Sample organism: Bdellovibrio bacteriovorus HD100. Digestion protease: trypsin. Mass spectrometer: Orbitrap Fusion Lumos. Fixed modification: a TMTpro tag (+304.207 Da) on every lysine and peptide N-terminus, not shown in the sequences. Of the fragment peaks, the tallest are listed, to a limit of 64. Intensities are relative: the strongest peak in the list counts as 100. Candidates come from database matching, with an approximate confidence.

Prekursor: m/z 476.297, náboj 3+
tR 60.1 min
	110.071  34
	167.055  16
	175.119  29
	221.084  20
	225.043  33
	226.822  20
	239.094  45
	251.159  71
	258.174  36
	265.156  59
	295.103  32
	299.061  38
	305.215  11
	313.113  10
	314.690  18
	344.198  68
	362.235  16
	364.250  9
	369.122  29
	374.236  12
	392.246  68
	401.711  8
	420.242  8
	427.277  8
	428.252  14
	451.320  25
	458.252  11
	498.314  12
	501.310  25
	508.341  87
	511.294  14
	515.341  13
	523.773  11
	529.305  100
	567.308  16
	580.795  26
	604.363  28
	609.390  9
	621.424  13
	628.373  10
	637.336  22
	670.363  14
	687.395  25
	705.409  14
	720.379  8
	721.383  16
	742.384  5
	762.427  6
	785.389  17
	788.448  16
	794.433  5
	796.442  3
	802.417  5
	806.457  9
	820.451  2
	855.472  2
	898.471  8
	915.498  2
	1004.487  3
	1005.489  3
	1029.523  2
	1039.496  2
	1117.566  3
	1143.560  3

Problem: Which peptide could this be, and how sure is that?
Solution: GLETTLGK - 0.99

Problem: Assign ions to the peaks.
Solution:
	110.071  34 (none)
	167.055  16 (none)
	175.119  29 (none)
	221.084  20 (none)
	225.043  33 (none)
	226.822  20 (none)
	239.094  45 (none)
	251.159  71 (none)
	258.174  36 (none)
	265.156  59 (none)
	295.103  32 (none)
	299.061  38 (none)
	305.215  11 (intact tag)
	313.113  10 (none)
	314.690  18 (none)
	344.198  68 (none)
	362.235  16 (b1)
	364.250  9 (none)
	369.122  29 (none)
	374.236  12 (none)
	392.246  68 (none)
	401.711  8 (none)
	420.242  8 (none)
	427.277  8 (none)
	428.252  14 (none)
	451.320  25 (y1)
	458.252  11 (none)
	498.314  12 (none)
	501.310  25 (none)
	508.341  87 (y2)
	511.294  14 (none)
	515.341  13 (none)
	523.773  11 (none)
	529.305  100 (none)
	567.308  16 (none)
	580.795  26 (none)
	604.363  28 (b3)
	609.390  9 (none)
	621.424  13 (y3)
	628.373  10 (none)
	637.336  22 (none)
	670.363  14 (none)
	687.395  25 (b4-H2O)
	705.409  14 (b4)
	720.379  8 (none)
	721.383  16 (none)
	742.384  5 (none)
	762.427  6 (none)
	785.389  17 (none)
	788.448  16 (b5-H2O)
	794.433  5 (none)
	796.442  3 (none)
	802.417  5 (none)
	806.457  9 (b5)
	820.451  2 (none)
	855.472  2 (none)
	898.471  8 (none)
	915.498  2 (none)
	1004.487  3 (none)
	1005.489  3 (none)
	1029.523  2 (none)
	1039.496  2 (none)
	1117.566  3 (none)
	1143.560  3 (none)
Likely also present: SHVINMLDGDALRR/4 at m/z 476.01, with y1 (175.119), y4 (515.341), b2 (529.305), b3 (628.373), y7 (802.417), y8 (915.498)